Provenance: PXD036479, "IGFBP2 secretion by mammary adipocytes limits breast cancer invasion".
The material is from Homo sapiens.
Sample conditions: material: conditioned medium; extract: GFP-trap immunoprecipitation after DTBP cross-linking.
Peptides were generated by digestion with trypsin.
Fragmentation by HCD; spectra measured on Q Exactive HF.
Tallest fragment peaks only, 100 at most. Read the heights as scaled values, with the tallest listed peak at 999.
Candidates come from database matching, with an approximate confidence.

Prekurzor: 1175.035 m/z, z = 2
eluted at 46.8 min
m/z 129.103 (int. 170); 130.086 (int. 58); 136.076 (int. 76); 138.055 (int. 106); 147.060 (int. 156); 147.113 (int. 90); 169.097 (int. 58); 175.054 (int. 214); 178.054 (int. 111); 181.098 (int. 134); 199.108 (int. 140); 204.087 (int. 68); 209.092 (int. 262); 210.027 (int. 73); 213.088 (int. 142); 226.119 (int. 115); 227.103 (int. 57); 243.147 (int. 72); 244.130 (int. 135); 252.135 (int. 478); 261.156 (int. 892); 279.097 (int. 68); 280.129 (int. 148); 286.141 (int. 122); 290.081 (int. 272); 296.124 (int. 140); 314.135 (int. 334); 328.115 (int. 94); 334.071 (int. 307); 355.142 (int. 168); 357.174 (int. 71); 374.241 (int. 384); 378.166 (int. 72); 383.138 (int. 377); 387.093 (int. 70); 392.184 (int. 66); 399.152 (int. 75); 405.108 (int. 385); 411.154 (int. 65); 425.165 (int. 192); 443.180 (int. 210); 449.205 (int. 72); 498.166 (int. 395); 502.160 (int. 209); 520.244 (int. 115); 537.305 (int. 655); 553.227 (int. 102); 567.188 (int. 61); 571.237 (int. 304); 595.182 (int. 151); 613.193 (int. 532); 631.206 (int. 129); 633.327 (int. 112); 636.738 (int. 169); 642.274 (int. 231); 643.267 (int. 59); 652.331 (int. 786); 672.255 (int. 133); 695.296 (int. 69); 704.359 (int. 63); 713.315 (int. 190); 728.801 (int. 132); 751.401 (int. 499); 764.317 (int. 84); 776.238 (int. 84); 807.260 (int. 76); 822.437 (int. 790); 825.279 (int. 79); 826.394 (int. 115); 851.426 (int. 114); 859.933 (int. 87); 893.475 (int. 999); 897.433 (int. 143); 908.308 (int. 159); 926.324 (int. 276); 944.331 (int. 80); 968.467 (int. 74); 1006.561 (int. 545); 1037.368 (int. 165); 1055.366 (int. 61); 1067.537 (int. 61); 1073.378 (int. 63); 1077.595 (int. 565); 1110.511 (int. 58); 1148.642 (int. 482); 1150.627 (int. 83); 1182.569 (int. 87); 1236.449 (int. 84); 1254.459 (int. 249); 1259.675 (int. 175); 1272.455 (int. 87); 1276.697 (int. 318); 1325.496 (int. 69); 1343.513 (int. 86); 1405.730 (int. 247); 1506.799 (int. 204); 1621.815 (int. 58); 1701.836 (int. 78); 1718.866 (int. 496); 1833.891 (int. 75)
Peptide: EPACDDPDTEQAALAAVDYINK
Reliability: secure, 99%
Other candidates: none close
Formula: C99H153N25O39S; Theoretical neutral mass: 2348.0478 Da; Matched intensity: 78%; Cleavages seen: 19 of 21; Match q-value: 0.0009; Protein: Alpha-2-HS-glycoprotein (AHSG, P12763); Position in protein: 29-50; Species: Bos taurus; Order taken from the database: A3-D5
Labelled peaks: 129.103 -> y(1)-H2O; 130.086 -> y(1)-NH3; 136.076 -> immonium Y; 147.060 -> internal-AC-CO; 147.113 -> y(1); 169.097 -> internal-PA; 175.054 -> internal-AC; 199.108 -> a(2); 209.092 -> b(2)-H2O; 213.088 -> internal-DP; 227.103 -> b(2); 243.147 -> y(2)-H2O; 244.130 -> y(2)-NH3; 261.156 -> y(2); 279.097 -> internal-DY; 280.129 -> b(3)-H2O; 286.141 -> internal-AVD; 290.081 -> internal-ACD; 296.124 -> internal-PDT-H2O; 314.135 -> internal-PDT; 328.115 -> internal-DDP; 334.071 -> internal-CDD; 374.241 -> y(3); 378.166 -> internal-VDY; 383.138 -> b(4)-H2O; 392.184 -> internal-DYI; 405.108 -> internal-ACDD; 443.180 -> internal-PDTE; 449.205 -> internal-AVDY; 498.166 -> b(5)-H2O; 502.160 -> internal-PACDD; 537.305 -> y(4); 571.237 -> internal-PDTEQ; 613.193 -> b(6)-H2O; 631.206 -> b(6); 642.274 -> internal-PDTEQA; 652.331 -> y(5); 751.401 -> y(6); 822.437 -> y(7); 825.279 -> b(8)-H2O; 851.426 -> y(16)-NH3^2+; 859.933 -> y(16)^2+; 893.475 -> y(8); 926.324 -> b(9)-H2O; 944.331 -> b(9); 1006.561 -> y(9); 1055.366 -> b(10)-H2O; 1073.378 -> b(10); 1077.595 -> y(10); 1110.511 -> y(21)^2+; 1148.642 -> y(11); 1254.459 -> b(12)-H2O; 1259.675 -> y(12)-NH3; 1276.697 -> y(12); 1325.496 -> b(13)-H2O; 1343.513 -> b(13); 1405.730 -> y(13); 1506.799 -> y(14); 1621.815 -> y(15); 1701.836 -> y(16)-NH3; 1718.866 -> y(16); 1833.891 -> y(17)